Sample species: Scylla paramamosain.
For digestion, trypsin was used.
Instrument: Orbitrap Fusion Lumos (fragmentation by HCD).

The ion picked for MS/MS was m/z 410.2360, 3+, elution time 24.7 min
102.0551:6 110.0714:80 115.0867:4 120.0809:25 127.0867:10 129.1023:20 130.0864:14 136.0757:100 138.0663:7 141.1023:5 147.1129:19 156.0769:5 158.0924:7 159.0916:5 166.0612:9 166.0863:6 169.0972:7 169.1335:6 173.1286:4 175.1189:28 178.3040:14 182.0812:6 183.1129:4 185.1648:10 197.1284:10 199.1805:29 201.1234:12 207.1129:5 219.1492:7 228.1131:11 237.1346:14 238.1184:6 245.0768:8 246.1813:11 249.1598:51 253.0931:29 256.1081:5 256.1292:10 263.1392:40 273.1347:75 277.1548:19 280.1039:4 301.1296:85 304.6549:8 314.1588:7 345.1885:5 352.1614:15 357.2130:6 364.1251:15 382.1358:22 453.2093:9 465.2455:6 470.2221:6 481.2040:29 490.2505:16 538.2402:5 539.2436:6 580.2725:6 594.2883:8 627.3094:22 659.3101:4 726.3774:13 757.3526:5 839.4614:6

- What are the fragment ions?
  {"147.1129": "y1 +K", "246.1813": "y2 +V", "490.2505": "y4 +DE", "627.3094": "y5 +H", "314.1588": "y5++", "726.3774": "y6 +V", "839.4614": "y7 +L", "129.1023": "y1-H2O", "130.0864": "y1-NH3", "357.2130": "y3-H2O", "199.1805": "a2", "352.1614": "internal VHD", "364.1251": "internal HDE-H2O", "382.1358": "internal HDE", "465.2455": "internal LVHD", "481.2040": "internal VHDE", "102.0551": "Imm-E", "110.0714": "Imm-H", "136.0757": "Imm-Y"}

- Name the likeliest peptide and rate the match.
  IIYLVHDEVK
Confidence in the match: high
Other contenders: n/a

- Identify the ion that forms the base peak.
  What appears at m/z 136.0757 is Imm-Y, namely the immonium ion of tyrosine.

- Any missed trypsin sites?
  The peptide contains none.

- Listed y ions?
  y1, y2, y4, y5, y6 and y7.